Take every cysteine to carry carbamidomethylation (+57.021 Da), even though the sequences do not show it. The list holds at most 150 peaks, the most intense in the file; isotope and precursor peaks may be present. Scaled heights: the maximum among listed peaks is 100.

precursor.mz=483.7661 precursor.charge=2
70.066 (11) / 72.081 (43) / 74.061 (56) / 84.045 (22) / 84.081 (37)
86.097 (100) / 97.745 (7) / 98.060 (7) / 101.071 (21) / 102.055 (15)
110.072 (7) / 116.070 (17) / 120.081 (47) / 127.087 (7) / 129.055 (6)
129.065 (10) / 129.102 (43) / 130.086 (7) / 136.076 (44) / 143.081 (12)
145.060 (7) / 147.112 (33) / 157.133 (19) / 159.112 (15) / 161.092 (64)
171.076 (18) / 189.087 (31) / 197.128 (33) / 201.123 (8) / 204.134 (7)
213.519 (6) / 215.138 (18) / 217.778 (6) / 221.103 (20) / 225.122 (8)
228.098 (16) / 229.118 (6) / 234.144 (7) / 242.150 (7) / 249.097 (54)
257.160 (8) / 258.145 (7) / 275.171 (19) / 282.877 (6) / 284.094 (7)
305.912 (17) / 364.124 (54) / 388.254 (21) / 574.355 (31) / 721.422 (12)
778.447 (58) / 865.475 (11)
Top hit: TSGFSVLQK [firm, 99%]
Modifications: none | Calculated mass: 965.5182 Da | Precursor mass error: -0.6 ppm | Bonds covered: 7 of 8 | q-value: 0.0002 | Protein's organism: Flavobacterium johnsoniae | Residues the ladder does not order: S5-V6
Fragment assignments: Imm-V = 72.081 | a1 = 74.061 | Imm-Q-NH3 = 84.045 | Imm-K-NH3 = 84.081 | Imm-L/I = 86.097 | Imm-Q = 101.071 | Imm-F = 120.081 | y1-H2O = 129.102 | y1-NH3 = 130.086 | internal SG = 145.060 | y1 = 147.112 | a2 = 161.092 | b2-H2O = 171.076 | b2 = 189.087 | b3-H2O = 228.098 | internal LQ = 242.150 | y2-H2O = 257.160 | y2-NH3 = 258.145 | y2 = 275.171 | y3 = 388.254 | y5 = 574.355 | y6 = 721.422 | y7 = 778.447 | y8 = 865.475

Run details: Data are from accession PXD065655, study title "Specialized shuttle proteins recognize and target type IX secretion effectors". The sample was sourced from Flavobacterium johnsoniae. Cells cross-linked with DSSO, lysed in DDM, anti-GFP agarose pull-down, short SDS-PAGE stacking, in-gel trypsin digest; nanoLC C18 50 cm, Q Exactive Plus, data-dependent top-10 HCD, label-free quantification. Sample conditions: strain: CJ1827 (streptomycin-resistant derivative of ATCC 17061); material: cell lysate; medium: Casitone Yeast Extract (CYE); extract: anti-GFP co-immunoprecipitation after DSSO cross-linking. The sample was digested using trypsin. These spectra were measured on Q Exactive Plus. The software merged each recognised isotope cluster into one peak at charge 1.